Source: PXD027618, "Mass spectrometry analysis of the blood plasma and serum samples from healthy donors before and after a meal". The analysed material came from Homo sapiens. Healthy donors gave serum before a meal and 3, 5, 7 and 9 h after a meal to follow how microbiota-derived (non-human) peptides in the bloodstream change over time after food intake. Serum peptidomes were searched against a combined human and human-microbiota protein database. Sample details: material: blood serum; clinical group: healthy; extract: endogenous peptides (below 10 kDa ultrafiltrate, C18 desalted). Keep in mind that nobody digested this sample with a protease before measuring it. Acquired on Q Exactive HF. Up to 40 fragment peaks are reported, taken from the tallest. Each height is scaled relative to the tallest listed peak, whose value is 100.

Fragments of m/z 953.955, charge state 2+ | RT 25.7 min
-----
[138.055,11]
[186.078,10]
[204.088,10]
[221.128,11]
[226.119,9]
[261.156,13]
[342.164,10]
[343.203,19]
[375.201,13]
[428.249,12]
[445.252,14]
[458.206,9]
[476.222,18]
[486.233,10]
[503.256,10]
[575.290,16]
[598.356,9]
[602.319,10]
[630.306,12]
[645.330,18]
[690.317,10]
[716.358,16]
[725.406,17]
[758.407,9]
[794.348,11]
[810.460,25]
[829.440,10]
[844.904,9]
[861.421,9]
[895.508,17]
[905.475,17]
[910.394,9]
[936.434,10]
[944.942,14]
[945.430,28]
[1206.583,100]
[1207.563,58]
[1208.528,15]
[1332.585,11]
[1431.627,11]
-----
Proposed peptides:
- SMKEVDEQMLNVQNKN, probability 99%
Modifications: none | Chemical formula: C77H131N23O29S2 | Calculated mass: 1905.8924 Da | Intensity explained: 29% | Bonds covered: 10 of 15 | Neutral mass: 1905.895 Da
Ion assignments:
-----
[138.055,11] <unassigned>
[186.078,10] <unassigned>
[204.088,10] <unassigned>
[221.128,11] <unassigned>
[226.119,9] <unassigned>
[261.156,13] <y2>
[342.164,10] <unassigned>
[343.203,19] <unassigned>
[375.201,13] <y3>
[428.249,12] <unassigned>
[445.252,14] <unassigned>
[458.206,9] <b4-H2O>
[476.222,18] <b4>
[486.233,10] <y4-NH3>
[503.256,10] <y4>
[575.290,16] <b5>
[598.356,9] <unassigned>
[602.319,10] <y5>
[630.306,12] <unassigned>
[645.330,18] <unassigned>
[690.317,10] <b6>
[716.358,16] <y6>
[725.406,17] <unassigned>
[758.407,9] <unassigned>
[794.348,11] <unassigned>
[810.460,25] <unassigned>
[829.440,10] <y7>
[844.904,9] <y14^2>
[861.421,9] <unassigned>
[895.508,17] <unassigned>
[905.475,17] <unassigned>
[910.394,9] <unassigned>
[936.434,10] <unassigned>
[944.942,14] <parent-H2O^2>
[945.430,28] <parent-NH3^2>
[1206.583,100] <unassigned>
[1207.563,58] <unassigned>
[1208.528,15] <unassigned>
[1332.585,11] <unassigned>
[1431.627,11] <unassigned>
-----